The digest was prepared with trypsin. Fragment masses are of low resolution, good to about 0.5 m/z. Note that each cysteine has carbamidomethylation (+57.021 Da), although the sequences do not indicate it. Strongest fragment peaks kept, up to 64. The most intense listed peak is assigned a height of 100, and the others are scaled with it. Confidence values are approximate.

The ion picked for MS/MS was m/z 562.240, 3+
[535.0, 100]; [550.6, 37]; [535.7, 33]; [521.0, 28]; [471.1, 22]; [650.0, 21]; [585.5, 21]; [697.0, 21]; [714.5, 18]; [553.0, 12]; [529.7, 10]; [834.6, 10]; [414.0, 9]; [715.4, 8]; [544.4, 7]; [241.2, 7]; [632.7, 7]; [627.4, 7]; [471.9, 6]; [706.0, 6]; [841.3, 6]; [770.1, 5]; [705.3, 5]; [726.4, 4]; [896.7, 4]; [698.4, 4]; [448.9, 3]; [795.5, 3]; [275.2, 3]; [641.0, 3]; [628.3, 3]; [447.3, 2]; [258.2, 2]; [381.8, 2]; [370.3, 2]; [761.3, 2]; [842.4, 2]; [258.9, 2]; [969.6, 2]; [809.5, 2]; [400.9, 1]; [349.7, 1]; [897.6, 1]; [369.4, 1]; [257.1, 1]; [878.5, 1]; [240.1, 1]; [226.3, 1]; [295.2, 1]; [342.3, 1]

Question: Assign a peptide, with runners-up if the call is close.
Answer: QEEEEVDKM[Oxidation]M[Oxidation]EQK - near certain, 99%

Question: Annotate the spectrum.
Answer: 521.0 is y8++, 471.1 is y7++, 650.0 is y10++, 585.5 is y9++, 697.0 is b11-H2O++, 714.5 is y11++, 414.0 is y6++, 241.2 is b2-NH3, 627.4 is b5-H2O, 841.3 is b7-H2O, 698.4 is y5, 275.2 is y2, 842.4 is b7-H2O iso1